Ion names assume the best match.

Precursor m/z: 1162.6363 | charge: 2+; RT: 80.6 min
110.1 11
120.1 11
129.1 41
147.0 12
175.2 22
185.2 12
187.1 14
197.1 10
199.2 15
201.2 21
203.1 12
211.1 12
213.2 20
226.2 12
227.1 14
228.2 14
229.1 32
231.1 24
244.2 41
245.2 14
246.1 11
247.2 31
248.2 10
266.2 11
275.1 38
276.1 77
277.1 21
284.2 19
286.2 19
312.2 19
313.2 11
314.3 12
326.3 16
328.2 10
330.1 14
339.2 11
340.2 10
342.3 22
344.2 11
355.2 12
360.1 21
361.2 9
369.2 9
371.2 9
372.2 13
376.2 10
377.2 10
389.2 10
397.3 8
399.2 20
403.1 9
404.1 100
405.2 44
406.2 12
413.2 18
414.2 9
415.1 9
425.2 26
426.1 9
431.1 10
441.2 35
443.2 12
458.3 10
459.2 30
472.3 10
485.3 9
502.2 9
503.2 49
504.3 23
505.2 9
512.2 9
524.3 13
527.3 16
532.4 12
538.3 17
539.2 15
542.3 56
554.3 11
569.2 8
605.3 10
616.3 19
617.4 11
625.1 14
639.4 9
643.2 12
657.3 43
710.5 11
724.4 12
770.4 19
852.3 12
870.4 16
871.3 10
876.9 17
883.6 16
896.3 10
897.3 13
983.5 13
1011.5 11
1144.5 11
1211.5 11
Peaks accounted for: 147.0 y1 +K | 244.2 y2 +P | 372.2 y3 +K | 485.3 y4 +L | 542.3 y5 +G | 657.3 y6 +N(+0.98) | 770.4 y7 +I | 883.6 y8 +I | 1011.5 y9 +Q | 229.1 b2 +ID | 342.3 b3 +I | 443.2 b4 +T | 129.1 y1-H2O | 227.1 y2-NH3 | 355.2 y3-NH3 | 524.3 y5-H2O | 211.1 b2-H2O | 425.2 b4-H2O | 554.3 b5-H2O | 201.2 a2 | 426.1 b4-H2O M+1
Likeliest peptide: IDITEPSVEETVQIIN(+0.98)GLKPK (0.99)
Modifications: deamidation on N16; Elemental formula: C103H174N24O36; Intensity explained: 25%; Cleavages seen: 12 of 20; Observed mass: 2323.258 Da; Stretches of unproven order: I1-D2, E5-V12

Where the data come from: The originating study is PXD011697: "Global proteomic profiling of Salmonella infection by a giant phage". Species sampled: Salmonella phage SPN3US. The sample: material: cells; medium: M9CA medium with glucose. Proteins were digested with trypsin. Recorded on Orbitrap Fusion Lumos. The fragment scans are low resolution (about ±0.5 m/z).